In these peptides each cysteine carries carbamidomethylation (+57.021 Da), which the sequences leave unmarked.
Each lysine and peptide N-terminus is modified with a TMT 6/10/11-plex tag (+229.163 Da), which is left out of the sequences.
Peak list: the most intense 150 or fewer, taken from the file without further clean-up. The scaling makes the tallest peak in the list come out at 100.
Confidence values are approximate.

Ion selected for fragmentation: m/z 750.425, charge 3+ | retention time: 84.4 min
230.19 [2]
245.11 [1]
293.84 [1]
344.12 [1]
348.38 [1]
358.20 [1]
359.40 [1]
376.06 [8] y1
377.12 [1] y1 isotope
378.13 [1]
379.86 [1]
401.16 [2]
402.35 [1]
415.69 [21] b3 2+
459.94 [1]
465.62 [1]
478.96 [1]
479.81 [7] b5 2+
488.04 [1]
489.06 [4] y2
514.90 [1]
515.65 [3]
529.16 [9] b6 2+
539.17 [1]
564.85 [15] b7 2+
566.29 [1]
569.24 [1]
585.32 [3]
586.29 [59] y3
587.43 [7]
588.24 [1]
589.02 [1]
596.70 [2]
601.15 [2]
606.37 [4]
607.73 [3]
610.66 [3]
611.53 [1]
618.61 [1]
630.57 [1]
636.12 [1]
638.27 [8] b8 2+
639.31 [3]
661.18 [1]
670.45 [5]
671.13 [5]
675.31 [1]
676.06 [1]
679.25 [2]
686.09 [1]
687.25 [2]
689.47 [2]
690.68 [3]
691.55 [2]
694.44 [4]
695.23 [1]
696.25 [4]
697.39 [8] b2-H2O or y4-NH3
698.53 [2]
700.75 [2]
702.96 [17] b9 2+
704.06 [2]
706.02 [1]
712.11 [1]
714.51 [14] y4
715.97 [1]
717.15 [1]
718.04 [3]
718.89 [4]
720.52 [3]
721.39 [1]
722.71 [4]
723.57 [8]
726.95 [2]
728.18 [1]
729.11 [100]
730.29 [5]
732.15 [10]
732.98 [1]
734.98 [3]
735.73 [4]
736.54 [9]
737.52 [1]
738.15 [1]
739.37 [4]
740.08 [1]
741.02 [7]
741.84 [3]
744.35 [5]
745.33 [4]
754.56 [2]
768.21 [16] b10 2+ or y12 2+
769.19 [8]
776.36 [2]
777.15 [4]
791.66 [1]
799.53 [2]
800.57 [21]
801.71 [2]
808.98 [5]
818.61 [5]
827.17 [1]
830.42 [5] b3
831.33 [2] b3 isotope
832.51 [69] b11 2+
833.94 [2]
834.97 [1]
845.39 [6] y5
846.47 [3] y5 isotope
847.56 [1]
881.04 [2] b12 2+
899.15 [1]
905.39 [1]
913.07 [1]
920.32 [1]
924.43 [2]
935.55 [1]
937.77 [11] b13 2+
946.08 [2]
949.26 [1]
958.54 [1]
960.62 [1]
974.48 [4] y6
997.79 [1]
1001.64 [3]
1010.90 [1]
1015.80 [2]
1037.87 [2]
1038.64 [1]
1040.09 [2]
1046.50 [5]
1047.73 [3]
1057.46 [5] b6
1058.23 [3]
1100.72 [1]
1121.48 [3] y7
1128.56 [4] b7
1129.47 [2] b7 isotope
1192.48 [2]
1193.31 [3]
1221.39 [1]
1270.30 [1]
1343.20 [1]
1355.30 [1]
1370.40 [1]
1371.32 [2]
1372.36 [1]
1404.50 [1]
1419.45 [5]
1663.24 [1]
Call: KQDGAVAM(+15.99)EMQPLK 99%
Mods: oxidation on M8; Molecular formula: C89[13C]12H172N21[15N]3O28S2; Explained intensity: 43%; Cleavages seen: 10 of 13; Neutral mass: 2248.253 Da

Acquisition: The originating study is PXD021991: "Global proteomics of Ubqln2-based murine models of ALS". Species listed for the study: Homo sapiens and Mus musculus. Experimental condition: material: hippocampus; tmt channels: Ubqln2 knockout and wild type littermates mixed; method: TMT10-plex SPS-MS3, Orbitrap Fusion; fraction: 11. Digestion: trypsin. The fragments were produced by CID. Low-resolution MS/MS; allow 0.5 m/z on fragment masses.